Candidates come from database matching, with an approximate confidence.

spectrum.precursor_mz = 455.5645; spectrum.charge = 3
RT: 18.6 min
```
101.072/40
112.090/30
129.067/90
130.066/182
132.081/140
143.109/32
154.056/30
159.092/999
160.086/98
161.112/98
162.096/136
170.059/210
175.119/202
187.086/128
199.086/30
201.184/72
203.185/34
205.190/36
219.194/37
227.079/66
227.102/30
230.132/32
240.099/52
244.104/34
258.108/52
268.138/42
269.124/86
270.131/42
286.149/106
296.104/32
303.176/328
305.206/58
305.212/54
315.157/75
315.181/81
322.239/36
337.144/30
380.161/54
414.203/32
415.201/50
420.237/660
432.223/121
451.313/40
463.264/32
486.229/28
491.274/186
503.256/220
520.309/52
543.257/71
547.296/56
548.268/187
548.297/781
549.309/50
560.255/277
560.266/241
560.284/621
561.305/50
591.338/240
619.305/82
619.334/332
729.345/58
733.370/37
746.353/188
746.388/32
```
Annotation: y1 +R = 175.119, y2 +Q = 303.176, y3 +E = 432.223, y4 +A = 503.256, y5 +G = 560.284, y6 +W = 746.353, b1 +(itraq8)-D = 420.237, b2 +A = 491.274, b3 +G = 548.297, b4 +A = 619.334, y2-NH3 = 286.149, y3-H2O = 414.203, y3-NH3 = 415.201, y4-NH3 = 486.229, y5-NH3 = 543.257, a3 = 520.309, a4 = 591.338, int. AG = 129.067, int. EQ-H2O = 240.099, int. EQ = 258.108, Imm-Q = 101.072, Imm-W = 159.092, tag ion = 305.212
Likeliest peptide: (itraq8)-DAGAWGAEQR
How sure: 0.99
Molecular formula: C51[13C]7H89N18[15N]O19
Monoisotopic mass: 1363.6787 Da
Share of listed intensity explained: 64%
Source protein: Galectin (LGALS1, A0ABI8A295)
Protein positions: 130-139
Protein's organism: Felis catus
Precursor neutral mass: 1363.672 Da
Residues the ladder does not order: none

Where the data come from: Sample organism: Felis catus. The sample: time: 7 days post-infection. Cleavage enzyme: trypsin. Recorded on TripleTOF 5600.